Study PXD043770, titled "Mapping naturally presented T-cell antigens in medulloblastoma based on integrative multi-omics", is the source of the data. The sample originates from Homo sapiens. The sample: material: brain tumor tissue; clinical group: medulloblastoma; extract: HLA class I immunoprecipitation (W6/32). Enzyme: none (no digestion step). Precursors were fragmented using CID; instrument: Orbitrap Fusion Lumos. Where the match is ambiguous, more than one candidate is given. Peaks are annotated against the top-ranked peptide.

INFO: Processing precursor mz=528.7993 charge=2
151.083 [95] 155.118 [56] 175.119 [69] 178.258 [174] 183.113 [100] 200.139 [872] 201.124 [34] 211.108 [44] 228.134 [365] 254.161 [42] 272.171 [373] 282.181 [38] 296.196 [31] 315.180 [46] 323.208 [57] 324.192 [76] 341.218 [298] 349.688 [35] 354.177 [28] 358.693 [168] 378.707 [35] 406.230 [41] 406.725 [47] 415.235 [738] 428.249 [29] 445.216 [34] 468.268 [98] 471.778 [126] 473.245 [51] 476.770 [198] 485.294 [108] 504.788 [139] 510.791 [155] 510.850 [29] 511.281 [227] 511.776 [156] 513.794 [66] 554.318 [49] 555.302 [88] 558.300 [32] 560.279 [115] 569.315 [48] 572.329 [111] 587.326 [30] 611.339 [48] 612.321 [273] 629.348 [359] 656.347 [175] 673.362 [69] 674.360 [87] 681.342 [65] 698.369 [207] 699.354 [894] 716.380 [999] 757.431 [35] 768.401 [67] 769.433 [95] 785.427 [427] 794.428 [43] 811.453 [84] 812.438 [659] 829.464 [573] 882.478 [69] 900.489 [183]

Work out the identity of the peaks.
175.119,y1 +R
272.171,y2 +P
485.294,y4 +GR
572.329,y5 +S
629.348,y6 +G
315.180,y6^2
716.380,y7 +S
358.693,y7^2
829.464,y8 +I
415.235,y8^2
471.778,y9^2 +I
228.134,b2 +NI
341.218,b3 +I
428.249,b4 +S
785.427,b8
882.478,b9 +P
254.161,y2-H2O
468.268,y4-NH3
554.318,y5-H2O
555.302,y5-NH3
611.339,y6-H2O
612.321,y6-NH3
698.369,y7-H2O
699.354,y7-NH3
349.688,y7-H2O^2
811.453,y8-H2O
812.438,y8-NH3
406.230,y8-H2O^2
406.725,y8-NH3^2
211.108,b2-NH3
323.208,b3-H2O
324.192,b3-NH3
768.401,b8-NH3
200.139,a2
757.431,a8
183.113,internal-IS-H2O
201.124,internal-IS

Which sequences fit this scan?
{"NIISGSGRPR": "very high, 99%"}